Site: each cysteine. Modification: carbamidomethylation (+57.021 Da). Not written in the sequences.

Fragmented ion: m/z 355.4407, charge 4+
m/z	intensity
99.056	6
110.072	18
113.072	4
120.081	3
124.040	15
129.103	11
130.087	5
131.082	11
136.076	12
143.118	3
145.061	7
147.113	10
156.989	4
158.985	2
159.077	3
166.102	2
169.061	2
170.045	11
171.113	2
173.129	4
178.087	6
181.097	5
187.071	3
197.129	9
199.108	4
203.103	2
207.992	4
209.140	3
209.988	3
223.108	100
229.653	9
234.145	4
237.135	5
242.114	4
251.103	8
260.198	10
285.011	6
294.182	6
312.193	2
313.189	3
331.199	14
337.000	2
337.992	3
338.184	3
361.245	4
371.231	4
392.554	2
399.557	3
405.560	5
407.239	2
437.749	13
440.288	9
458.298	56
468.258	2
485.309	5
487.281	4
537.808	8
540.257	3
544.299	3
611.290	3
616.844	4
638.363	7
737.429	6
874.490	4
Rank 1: GEVQMEFIQLPK [0.40]
Neutral mass: 1417.734 Da
Annotation:
99.056	6	unassigned
110.072	18	unassigned
113.072	4	unassigned
120.081	3	Imm-F
124.040	15	unassigned
129.103	11	y1-H2O
130.087	5	y1-NH3
131.082	11	unassigned
136.076	12	unassigned
143.118	3	unassigned
145.061	7	unassigned
147.113	10	y1
156.989	4	unassigned
158.985	2	unassigned
159.077	3	a2
166.102	2	unassigned
169.061	2	b2-H2O
170.045	11	unassigned
171.113	2	unassigned
173.129	4	unassigned
178.087	6	unassigned
181.097	5	unassigned
187.071	3	b2
197.129	9	unassigned
199.108	4	unassigned
203.103	2	unassigned
207.992	4	unassigned
209.140	3	unassigned
209.988	3	unassigned
223.108	100	unassigned
229.653	9	unassigned
234.145	4	unassigned
237.135	5	unassigned
242.114	4	unassigned
251.103	8	unassigned
260.198	10	unassigned
285.011	6	unassigned
294.182	6	unassigned
312.193	2	unassigned
313.189	3	unassigned
331.199	14	unassigned
337.000	2	unassigned
337.992	3	unassigned
338.184	3	unassigned
361.245	4	unassigned
371.231	4	unassigned
392.554	2	unassigned
399.557	3	unassigned
405.560	5	unassigned
407.239	2	unassigned
437.749	13	y7++
440.288	9	unassigned
458.298	56	unassigned
468.258	2	unassigned
485.309	5	y4
487.281	4	unassigned
537.808	8	unassigned
540.257	3	unassigned
544.299	3	unassigned
611.290	3	unassigned
616.844	4	y10++
638.363	7	unassigned
737.429	6	unassigned
874.490	4	y7

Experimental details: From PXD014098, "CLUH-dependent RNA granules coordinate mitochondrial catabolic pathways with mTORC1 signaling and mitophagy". The biological material was derived from Mus musculus. Experimental condition: material: primary hepatocytes; genotype: liver-specific Cluh knockout. Proteins were cut into peptides with trypsin. Recorded with HCD fragmentation (instrument: Q Exactive).